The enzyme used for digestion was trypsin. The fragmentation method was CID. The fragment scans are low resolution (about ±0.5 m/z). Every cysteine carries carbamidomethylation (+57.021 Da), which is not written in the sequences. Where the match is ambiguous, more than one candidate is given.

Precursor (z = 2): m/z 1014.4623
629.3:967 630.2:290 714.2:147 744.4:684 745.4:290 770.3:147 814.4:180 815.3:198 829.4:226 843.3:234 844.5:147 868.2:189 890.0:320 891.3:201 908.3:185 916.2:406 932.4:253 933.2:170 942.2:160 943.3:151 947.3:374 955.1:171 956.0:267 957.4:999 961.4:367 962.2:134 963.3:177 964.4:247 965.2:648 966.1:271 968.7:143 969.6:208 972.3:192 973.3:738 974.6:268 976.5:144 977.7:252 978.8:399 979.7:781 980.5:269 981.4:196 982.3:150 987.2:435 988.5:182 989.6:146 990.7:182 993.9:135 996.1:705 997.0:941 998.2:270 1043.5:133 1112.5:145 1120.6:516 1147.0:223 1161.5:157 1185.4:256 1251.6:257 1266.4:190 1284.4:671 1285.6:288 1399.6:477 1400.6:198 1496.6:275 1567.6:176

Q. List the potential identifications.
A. VSMDVSSAMYNVDPATGQR - 99%

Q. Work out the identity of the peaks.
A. 957.4 y9; 629.3 y6; 744.4 y7; 1284.4 b12; 965.2 y18(2+); 1120.6 y10; 1399.6 b13; 630.2 y6 M+1; 745.4 y7 M+1; 1285.6 b12 M+1; 1496.6 y14 or b14; 1251.6 y11; 1185.4 b11; 843.3 y8; 1400.6 b13 M+1; 908.3 b9; 1567.6 b15; 844.5 y8 M+1; 1043.5 a10

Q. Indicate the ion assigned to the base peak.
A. Peak m/z 957.4 -> y9: the last 9 residues (NVDPATGQR), charge 1+.

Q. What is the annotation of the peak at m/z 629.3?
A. mz=629.3; ion=y6; description=the last 6 residues (PATGQR), charge 1+

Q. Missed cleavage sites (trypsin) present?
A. Zero missed sites.